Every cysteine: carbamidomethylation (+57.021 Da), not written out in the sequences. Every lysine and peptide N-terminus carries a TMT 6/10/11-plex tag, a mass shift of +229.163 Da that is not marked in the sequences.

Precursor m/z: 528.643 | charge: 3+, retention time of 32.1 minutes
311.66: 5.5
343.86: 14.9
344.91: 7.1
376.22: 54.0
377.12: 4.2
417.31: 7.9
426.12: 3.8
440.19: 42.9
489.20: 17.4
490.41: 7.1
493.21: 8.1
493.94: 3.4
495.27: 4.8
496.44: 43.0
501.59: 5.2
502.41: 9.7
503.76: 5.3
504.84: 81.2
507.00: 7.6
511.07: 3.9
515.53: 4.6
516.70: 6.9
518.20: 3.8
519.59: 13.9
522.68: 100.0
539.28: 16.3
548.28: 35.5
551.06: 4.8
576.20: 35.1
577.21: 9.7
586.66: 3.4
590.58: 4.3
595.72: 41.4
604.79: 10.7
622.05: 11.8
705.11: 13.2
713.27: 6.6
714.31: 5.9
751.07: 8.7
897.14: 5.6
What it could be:
#1 LHAAEQESLK (99%)
Modified residues: only the fixed ones
Organism: Mus musculus
Observed mass: 1582.907 Da
Residues the ladder does not order: L1-A3
Peak assignments: b4^2+ = 311.66; b5^2+ or y1 = 376.22; y5^2+ = 417.31; b6^2+ = 440.19; y2 = 489.20; b7^2+ = 504.84; prec-H2O^3+ = 522.68; b8-H2O^2+ = 539.28; b8^2+ = 548.28; b3 = 551.06; y3 = 576.20; y3 iso1 = 577.21; b9-H2O^2+ = 595.72; b9^2+ = 604.79; b4 = 622.05; y4 = 705.11; b5 = 751.07

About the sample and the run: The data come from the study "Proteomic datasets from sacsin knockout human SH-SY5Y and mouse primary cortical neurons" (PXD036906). The sample under study is from Mus musculus. Protease: trypsin. The data were collected using CID fragmentation. Expect fragment mass errors of up to 0.5 m/z.